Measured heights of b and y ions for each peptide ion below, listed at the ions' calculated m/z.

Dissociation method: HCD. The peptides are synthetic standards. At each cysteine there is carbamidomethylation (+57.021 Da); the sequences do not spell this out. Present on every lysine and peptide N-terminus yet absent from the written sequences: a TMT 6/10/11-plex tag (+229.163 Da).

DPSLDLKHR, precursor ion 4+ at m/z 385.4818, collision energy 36
156.593:2 <y_2++>
175.119:42 <y_1>
261.511:1 <y_4+++>
312.178:9 <y_2>
335.222:13 <y_3++>
345.197:100 <b_1>
391.764:47 <y_4++>
442.250:26 <b_2>
449.277:76 <y_5++>
455.603:2 <b_8+++>
505.819:31 <y_6++>
529.282:55 <b_3>
549.335:11 <y_7++>
597.861:1 <y_8++>
614.371:4 <b_7++>
642.366:3 <b_4>
757.393:5 <b_5>

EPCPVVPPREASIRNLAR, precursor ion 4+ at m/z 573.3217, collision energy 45
175.119:57 <y_1>
246.156:8 <y_2>
315.196:1 <y_5++>
359.213:72 <b_1>
371.738:2 <y_6++>
415.254:1 <y_7++>
428.249:2 <y_11+++>
450.772:10 <y_8++>
456.266:26 <b_2>
460.600:7 <y_12+++>
473.283:55 <y_4>
515.294:5 <y_9++>
558.997:8 <y_15+++>
606.668:3 <b_14+++>
612.340:29 <y_16+++>
616.296:100 <b_3>
631.350:2 <b_9++>
641.871:3 <y_11++>
644.691:3 <y_17+++>
682.377:32 <b_16+++>
690.397:10 <y_12++>
713.349:4 <b_4>
739.931:3 <y_13++>
774.906:1 <b_12++>
789.465:2 <y_14++>
812.417:15 <b_5>
831.448:2 <b_13++>
837.992:11 <y_15++>
900.537:2 <y_8>
909.498:3 <b_14++>
911.486:4 <b_6>
918.007:2 <y_16++>
966.520:2 <b_15++>
1029.580:2 <y_9>

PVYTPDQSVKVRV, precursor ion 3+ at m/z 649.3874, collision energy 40
274.187:6 <y_2>
426.291:62 <b_2>
458.811:6 <y_6++>
522.840:100 <y_7++>
589.355:62 <b_3>
628.880:25 <y_9++>
679.404:12 <y_10++>
690.402:56 <b_4>
730.514:6 <y_4>
760.935:12 <y_11++>
787.455:19 <b_5>
810.470:12 <y_12++>
836.987:6 <b_11++>
902.482:44 <b_6>
916.614:6 <y_6>
1044.673:12 <y_7>
1256.752:38 <y_9>
1357.800:12 <y_10>
1520.863:12 <y_11>

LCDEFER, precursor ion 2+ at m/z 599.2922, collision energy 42
175.119:100 <y_1>
304.162:8 <y_2>
343.254:29 <b_1>
451.230:28 <y_3>
503.285:17 <b_2>
580.273:49 <y_4>
618.312:84 <b_3>
695.299:7 <y_5>
747.354:48 <b_4>
855.330:11 <y_6>
894.423:8 <b_5>